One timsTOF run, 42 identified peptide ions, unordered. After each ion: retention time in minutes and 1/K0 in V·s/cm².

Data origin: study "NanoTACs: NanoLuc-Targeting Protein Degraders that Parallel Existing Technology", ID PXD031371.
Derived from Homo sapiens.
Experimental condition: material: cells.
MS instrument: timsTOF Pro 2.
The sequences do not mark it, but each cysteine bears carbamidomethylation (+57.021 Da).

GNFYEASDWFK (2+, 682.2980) RT 91.2 min; 1/K0 = 0.932
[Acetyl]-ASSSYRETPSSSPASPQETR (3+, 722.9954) RT 48.1 min; 1/K0 = 0.958
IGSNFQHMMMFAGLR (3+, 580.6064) RT 93.3 min; 1/K0 = 0.785
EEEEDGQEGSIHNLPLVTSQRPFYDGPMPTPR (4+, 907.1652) RT 90.9 min; 1/K0 = 1.020
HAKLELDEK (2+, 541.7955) RT 59.1 min; 1/K0 = 0.873
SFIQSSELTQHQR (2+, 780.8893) RT 49.8 min; 1/K0 = 1.043
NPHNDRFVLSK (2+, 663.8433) RT 34.4 min; 1/K0 = 0.929
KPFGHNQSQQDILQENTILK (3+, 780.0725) RT 64.4 min; 1/K0 = 0.900
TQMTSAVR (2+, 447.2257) RT 14.5 min; 1/K0 = 0.742
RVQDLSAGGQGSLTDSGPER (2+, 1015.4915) RT 49.6 min; 1/K0 = 1.121
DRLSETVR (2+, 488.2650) RT 33.5 min; 1/K0 = 0.802
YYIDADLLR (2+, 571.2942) RT 85.6 min; 1/K0 = 0.877
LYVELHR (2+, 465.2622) RT 45.4 min; 1/K0 = 0.807
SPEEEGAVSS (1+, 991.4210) RT 35.1 min; 1/K0 = 1.333
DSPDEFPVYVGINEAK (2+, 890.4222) RT 91.3 min; 1/K0 = 1.081
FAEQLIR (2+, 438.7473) RT 56.5 min; 1/K0 = 0.764
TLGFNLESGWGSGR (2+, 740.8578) RT 90.6 min; 1/K0 = 0.976
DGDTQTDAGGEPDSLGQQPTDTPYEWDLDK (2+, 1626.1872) RT 92.3 min; 1/K0 = 1.405
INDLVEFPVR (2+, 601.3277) RT 83.3 min; 1/K0 = 0.882
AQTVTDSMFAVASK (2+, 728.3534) RT 72.3 min; 1/K0 = 0.979
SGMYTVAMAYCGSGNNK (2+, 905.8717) RT 68.3 min; 1/K0 = 1.072
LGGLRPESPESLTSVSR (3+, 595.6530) RT 65.1 min; 1/K0 = 0.794
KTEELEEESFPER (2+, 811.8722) RT 50.7 min; 1/K0 = 0.993
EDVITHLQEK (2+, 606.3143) RT 45.4 min; 1/K0 = 0.887
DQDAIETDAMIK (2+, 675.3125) RT 65.4 min; 1/K0 = 0.929
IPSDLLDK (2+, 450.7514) RT 56.4 min; 1/K0 = 0.776
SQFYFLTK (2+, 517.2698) RT 75.5 min; 1/K0 = 0.814
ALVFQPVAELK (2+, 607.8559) RT 86.2 min; 1/K0 = 0.936
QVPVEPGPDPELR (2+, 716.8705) RT 61.4 min; 1/K0 = 0.911
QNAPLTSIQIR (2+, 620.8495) RT 65.1 min; 1/K0 = 0.911
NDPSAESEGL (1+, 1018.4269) RT 48.1 min; 1/K0 = 1.400
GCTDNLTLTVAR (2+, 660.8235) RT 60.4 min; 1/K0 = 0.926
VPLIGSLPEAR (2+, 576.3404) RT 79.9 min; 1/K0 = 0.888
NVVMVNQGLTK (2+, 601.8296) RT 52.4 min; 1/K0 = 0.880
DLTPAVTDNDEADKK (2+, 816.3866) RT 44.0 min; 1/K0 = 1.028
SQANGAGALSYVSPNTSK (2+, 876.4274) RT 57.3 min; 1/K0 = 1.039
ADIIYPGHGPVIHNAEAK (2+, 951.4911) RT 53.3 min; 1/K0 = 1.104
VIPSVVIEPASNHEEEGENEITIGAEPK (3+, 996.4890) RT 85.8 min; 1/K0 = 1.170
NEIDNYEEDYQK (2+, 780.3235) RT 55.2 min; 1/K0 = 0.978
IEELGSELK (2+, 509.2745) RT 53.7 min; 1/K0 = 0.818
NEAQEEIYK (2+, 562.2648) RT 38.5 min; 1/K0 = 0.841
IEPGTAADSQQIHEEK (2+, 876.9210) RT 39.4 min; 1/K0 = 1.150